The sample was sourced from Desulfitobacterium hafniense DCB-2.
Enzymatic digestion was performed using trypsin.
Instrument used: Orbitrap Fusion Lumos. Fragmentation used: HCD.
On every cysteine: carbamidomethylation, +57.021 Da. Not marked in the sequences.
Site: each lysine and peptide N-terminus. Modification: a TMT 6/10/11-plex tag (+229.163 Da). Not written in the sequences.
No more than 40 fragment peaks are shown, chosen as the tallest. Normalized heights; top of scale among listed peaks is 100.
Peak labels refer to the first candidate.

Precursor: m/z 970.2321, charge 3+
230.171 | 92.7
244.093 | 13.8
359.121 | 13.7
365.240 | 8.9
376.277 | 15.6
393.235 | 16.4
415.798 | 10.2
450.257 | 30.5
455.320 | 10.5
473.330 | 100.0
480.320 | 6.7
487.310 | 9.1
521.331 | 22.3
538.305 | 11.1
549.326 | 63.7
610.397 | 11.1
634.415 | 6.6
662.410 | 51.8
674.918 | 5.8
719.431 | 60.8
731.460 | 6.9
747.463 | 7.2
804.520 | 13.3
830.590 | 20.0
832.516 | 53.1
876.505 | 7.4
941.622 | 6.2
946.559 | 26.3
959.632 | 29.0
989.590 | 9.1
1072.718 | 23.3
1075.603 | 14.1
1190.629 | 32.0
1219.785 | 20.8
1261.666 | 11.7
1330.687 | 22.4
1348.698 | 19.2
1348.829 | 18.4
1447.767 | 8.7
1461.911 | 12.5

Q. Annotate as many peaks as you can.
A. 376.28 = y(1) +K, 473.33 = y(2) +P, 830.59 = y(3) +K, 415.80 = y(3)++, 959.63 = y(4) +E, 480.32 = y(4)++, 1072.72 = y(5) +I, 1219.79 = y(6) +F, 610.40 = y(6)++, 1348.83 = y(7) +E, 674.92 = y(7)++, 1461.91 = y(8) +L, 731.46 = y(8)++, 393.24 = b(1) +Y, 450.26 = b(2) +G, 549.33 = b(3) +V, 662.41 = b(4) +L, 719.43 = b(5) +G, 832.52 = b(6) +L, 946.56 = b(7) +N, 1075.60 = b(8) +E, 1190.63 = b(9) +D, 1261.67 = b(10) +A, 1348.70 = b(11) +S, 1447.77 = b(12) +V, 455.32 = y(2)-H2O, 941.62 = y(4)-H2O, 1330.69 = b(11)-H2O, 365.24 = a(1), 521.33 = a(3), 634.42 = a(4), 804.52 = a(6), 244.09 = int(NE), 359.12 = int(NED), 487.31 = int(EK), 747.46 = int(FIEK), 230.17 = tag ion

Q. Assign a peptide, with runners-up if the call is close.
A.
#1 YGVLGLNEDASVLEFIEKPK	high

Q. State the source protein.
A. Glucose-1-phosphate cytidylyltransferase (Dhaf_4187, B8FTV2), residues 161 to 180.

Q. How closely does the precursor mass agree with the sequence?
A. Theoretical m/z = 970.2261, thus error = +6.1 ppm.

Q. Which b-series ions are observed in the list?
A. b1, b2, b3, b4, b5, b6, b7, b8, b9, b10, b11 and b12.

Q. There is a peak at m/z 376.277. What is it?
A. The signal at m/z 376.277 corresponds to y(1), namely the last residue (K), charge 1+.